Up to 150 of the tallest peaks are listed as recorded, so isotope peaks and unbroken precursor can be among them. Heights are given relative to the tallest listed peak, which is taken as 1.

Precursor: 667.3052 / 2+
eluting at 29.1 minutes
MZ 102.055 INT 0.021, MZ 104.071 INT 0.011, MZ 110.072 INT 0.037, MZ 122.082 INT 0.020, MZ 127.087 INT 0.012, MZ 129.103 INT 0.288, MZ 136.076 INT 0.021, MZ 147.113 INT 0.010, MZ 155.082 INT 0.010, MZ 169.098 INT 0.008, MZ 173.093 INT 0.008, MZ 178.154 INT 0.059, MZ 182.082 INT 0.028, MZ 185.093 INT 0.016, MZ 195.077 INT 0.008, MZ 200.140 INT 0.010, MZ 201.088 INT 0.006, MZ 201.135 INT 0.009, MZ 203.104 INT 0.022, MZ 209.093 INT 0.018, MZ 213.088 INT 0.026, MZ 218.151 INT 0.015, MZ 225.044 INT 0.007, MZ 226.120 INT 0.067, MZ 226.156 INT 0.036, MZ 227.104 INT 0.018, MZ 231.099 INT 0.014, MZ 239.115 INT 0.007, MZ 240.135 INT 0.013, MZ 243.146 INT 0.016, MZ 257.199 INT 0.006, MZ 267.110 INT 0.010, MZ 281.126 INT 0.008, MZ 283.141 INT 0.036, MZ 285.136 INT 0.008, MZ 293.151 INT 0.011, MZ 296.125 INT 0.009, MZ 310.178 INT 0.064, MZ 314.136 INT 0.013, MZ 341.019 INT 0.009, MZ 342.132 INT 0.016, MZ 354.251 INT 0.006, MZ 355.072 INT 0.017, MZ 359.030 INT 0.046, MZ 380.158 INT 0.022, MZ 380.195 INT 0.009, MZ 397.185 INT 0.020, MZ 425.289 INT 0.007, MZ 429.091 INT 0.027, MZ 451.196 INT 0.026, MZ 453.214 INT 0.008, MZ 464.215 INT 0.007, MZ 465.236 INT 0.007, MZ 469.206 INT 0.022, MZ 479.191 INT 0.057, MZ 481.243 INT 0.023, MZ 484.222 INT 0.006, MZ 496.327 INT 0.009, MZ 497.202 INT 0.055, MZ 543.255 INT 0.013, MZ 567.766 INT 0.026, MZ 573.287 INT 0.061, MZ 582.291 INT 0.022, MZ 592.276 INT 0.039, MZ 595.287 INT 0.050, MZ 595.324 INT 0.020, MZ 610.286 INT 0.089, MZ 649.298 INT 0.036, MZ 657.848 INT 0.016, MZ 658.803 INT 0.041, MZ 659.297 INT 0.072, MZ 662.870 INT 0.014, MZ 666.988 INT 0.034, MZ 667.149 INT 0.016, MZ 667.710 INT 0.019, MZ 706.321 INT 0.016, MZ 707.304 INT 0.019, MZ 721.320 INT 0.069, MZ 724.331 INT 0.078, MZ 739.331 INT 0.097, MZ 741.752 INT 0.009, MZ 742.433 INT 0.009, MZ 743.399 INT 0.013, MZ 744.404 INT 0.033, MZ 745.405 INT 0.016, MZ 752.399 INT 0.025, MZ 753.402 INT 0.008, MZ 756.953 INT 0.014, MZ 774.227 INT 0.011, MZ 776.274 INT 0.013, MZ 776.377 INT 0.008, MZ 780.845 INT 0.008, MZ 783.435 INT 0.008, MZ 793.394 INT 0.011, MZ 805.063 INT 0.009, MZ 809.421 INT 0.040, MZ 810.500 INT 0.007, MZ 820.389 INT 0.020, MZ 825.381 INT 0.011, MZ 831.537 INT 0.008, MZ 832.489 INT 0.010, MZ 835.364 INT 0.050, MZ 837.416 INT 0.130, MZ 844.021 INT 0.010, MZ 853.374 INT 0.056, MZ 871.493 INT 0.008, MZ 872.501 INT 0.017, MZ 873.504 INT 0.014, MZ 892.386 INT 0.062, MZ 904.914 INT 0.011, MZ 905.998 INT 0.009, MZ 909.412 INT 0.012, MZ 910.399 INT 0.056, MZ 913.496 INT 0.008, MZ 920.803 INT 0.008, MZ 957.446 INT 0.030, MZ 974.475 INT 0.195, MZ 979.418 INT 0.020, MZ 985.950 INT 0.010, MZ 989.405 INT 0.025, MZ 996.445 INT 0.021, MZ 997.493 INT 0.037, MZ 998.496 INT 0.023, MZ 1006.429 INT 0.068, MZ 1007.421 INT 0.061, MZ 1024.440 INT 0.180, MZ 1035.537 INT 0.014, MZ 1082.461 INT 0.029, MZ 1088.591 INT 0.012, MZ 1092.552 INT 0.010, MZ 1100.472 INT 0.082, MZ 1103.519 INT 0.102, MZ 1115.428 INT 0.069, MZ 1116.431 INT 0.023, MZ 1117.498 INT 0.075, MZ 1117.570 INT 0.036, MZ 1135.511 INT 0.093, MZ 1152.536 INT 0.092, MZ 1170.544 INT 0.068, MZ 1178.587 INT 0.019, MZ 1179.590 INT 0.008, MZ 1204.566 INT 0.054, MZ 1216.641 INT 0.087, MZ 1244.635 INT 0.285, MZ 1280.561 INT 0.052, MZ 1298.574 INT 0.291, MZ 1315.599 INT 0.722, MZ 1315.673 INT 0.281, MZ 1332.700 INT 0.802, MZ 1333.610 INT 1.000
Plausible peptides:
1. ETEHLENGNKY | very high
PTMs: none
Precursor error: +0.9 ppm
Matched intensity: 40%
Cleavages seen: 10 of 10
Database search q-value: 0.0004
From protein: Erbin (ERBIN, Q96RT1)
Species: Homo sapiens
Precursor neutral mass: 1332.596 Da
Fragment annotation: a1 at 102.055, immonium H at 110.072, immonium Y at 136.076, y1 at 182.082, a2 at 203.104, b2-H2O at 213.088, b2 at 231.099, y2-NH3 at 293.151, y2 at 310.178, b3-H2O at 342.132, internal EHL at 380.195, y4-NH3 at 464.215, a4 at 469.206, b4-H2O at 479.191, y4 at 481.243, b4 at 497.202, y9-H2O++ at 543.255, b10-H2O++ at 567.766, a5 at 582.291, b5-H2O at 592.276, y5 at 595.287, b5 at 610.286, y6-H2O at 706.321, y6-NH3 at 707.304, b6-H2O at 721.320, y6 at 724.331, b6 at 739.331, y7-NH3 at 820.389, a7 at 825.381, b7-H2O at 835.364, y7 at 837.416, b7 at 853.374, b8-H2O at 892.386, b8 at 910.399, y8-NH3 at 957.446, y8 at 974.475, a9 at 996.445, b9-H2O at 1006.429, b9 at 1024.440, y9 at 1103.519, b10-NH3 at 1135.511, b10 at 1152.536, y10 at 1204.566, prec at 1333.610

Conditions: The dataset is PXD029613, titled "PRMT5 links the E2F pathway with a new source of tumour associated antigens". The biological material was derived from Homo sapiens. Keep in mind that nobody digested this sample with a protease before measuring it. Run on Orbitrap Fusion Lumos.